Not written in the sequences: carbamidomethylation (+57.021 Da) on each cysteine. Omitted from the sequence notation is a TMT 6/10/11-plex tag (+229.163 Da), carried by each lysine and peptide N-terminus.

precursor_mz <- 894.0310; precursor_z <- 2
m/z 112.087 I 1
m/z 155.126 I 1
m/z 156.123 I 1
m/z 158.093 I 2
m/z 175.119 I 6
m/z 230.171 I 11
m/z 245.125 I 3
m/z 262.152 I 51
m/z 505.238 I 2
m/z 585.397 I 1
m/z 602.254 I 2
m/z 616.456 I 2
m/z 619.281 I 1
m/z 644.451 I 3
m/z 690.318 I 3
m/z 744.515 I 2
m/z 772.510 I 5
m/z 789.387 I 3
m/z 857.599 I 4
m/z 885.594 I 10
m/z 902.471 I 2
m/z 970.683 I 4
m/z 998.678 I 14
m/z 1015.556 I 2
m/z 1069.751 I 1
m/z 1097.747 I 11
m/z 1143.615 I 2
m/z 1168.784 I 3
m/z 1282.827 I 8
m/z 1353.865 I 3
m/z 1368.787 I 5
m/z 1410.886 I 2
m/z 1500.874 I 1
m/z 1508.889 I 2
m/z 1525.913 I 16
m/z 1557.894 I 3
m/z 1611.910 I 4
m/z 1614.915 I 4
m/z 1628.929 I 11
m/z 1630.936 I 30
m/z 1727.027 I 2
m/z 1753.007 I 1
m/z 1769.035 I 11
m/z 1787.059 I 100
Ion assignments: 175.119: y1; 262.152: y2; 505.238: y5; 619.281: y6; 690.318: y7; 789.387: y8; 902.471: y9; 1015.556: y10; 1143.615: y11; 1500.874: y12; 644.451: b2; 772.510: b3; 885.594: b4; 998.678: b5; 1097.747: b6; 1168.784: b7; 1282.827: b8; 1353.865: b9; 1410.886: b10; 1525.913: b11; 158.093: y1-NH3; 245.125: y2-NH3; 602.254: y6-NH3; 1508.889: b11-NH3; 616.456: a2; 744.515: a3; 857.599: a4; 970.683: a5; 1069.751: a6; 1787.059: p; 112.087: Imm-R-NH3; 230.171: intact tag
Best match: GKQLIVANAGDSR [confident]
Mods: only the fixed ones
Molecular formula: C71[13C]8H137N21[15N]2O23
Mass error: +0.4 ppm
Explained intensity: 79%
Cleavages seen: 12 of 12
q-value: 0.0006
Protein match: Protein phosphatase 1G (PPM1G, O15355)
Position in protein: 338-350
Residues the ladder does not order: none

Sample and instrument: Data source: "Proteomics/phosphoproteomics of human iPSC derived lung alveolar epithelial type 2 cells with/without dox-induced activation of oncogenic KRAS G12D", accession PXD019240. Biological source: Homo sapiens. The sample: strain: iPSC line with NKX2-1 GFP and SFTPC tdTomato reporters; material: iPSC-derived alveolar epithelial type 2 cells; genotype: doxycycline-inducible KRAS G12D in AAVS1; extract: whole proteome; tmt mix: doxycycline vs vehicle. Proteolytic enzyme: trypsin. MS used: Q Exactive HF-X. Charge deconvolution was applied to those fragments whose charge was readable.